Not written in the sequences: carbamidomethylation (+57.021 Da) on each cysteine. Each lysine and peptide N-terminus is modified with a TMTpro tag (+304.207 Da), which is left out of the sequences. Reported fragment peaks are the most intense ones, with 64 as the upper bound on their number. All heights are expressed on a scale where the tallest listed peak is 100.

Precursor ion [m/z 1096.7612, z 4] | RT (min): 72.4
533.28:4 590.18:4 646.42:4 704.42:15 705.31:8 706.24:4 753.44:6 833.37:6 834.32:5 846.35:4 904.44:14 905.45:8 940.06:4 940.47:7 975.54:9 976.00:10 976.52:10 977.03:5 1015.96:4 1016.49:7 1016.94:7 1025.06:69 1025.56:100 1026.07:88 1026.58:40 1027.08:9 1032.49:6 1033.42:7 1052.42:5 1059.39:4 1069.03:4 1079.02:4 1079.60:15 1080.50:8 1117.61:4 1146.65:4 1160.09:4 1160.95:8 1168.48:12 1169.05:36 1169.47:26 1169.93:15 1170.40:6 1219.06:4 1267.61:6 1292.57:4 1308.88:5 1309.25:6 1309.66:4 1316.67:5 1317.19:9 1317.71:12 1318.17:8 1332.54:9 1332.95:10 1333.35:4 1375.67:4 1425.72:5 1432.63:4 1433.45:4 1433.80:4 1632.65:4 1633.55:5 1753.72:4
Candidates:
#1 AKQEPEVN(+0.98)GGSGDAVPSGNEVSENMEEEAENQAESR - fairly high
Theoretical neutral mass: 4383.0178 Da
Precursor error: -0.5 ppm
Share of listed intensity explained: 23%
Neutral mass: 4383.016 Da
Annotated peaks:
533.28 4 unassigned
590.18 4 y(5)
646.42 4 unassigned
704.42 15 y(6)
705.31 8 y(6) iso1
706.24 4 unassigned
753.44 6 b(8)^2+
833.37 6 unassigned
834.32 5 unassigned
846.35 4 unassigned
904.44 14 y(8)
905.45 8 y(8) iso1
940.06 4 b(13)^2+
940.47 7 unassigned
975.54 9 unassigned
976.00 10 b(14)^2+
976.52 10 unassigned
977.03 5 unassigned
1015.96 4 unassigned
1016.49 7 y(9)-NH3
1016.94 7 unassigned
1025.06 69 b(15)^2+
1025.56 100 unassigned
1026.07 88 unassigned
1026.58 40 unassigned
1027.08 9 unassigned
1032.49 6 unassigned
1033.42 7 y(9)
1052.42 5 unassigned
1059.39 4 unassigned
1069.03 4 unassigned
1079.02 4 unassigned
1079.60 15 unassigned
1080.50 8 unassigned
1117.61 4 unassigned
1146.65 4 unassigned
1160.09 4 unassigned
1160.95 8 unassigned
1168.48 12 y(21)^2+
1169.05 36 unassigned
1169.47 26 unassigned
1169.93 15 unassigned
1170.40 6 unassigned
1219.06 4 unassigned
1267.61 6 unassigned
1292.57 4 unassigned
1308.88 5 unassigned
1309.25 6 unassigned
1309.66 4 unassigned
1316.67 5 b(21)^2+
1317.19 9 unassigned
1317.71 12 unassigned
1318.17 8 unassigned
1332.54 9 unassigned
1332.95 10 unassigned
1333.35 4 unassigned
1375.67 4 unassigned
1425.72 5 unassigned
1432.63 4 unassigned
1433.45 4 unassigned
1433.80 4 unassigned
1632.65 4 unassigned
1633.55 5 unassigned
1753.72 4 unassigned

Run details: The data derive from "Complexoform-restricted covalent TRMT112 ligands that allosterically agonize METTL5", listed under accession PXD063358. The sample was obtained from Homo sapiens. Conditions of this sample: strain: Ramos; material: cells; extract: streptavidin enrichment of probe-labelled proteins (protein-directed ABPP); method: TMT multiplex, MS3, Orbitrap; multiplexed conditions: DMSO or competitors FWG-1A, FWG-1B, FWG-2A, FWG-2B (50 µM, 3 h) followed by alkyne probes FWG-3A, FWG-3B, FWG-4A, FWG-4B (10 µM, 1 h); fraction: 03. The protease here was trypsin. Fragmented using CID. MS2 resolution: low (0.5 m/z tolerance).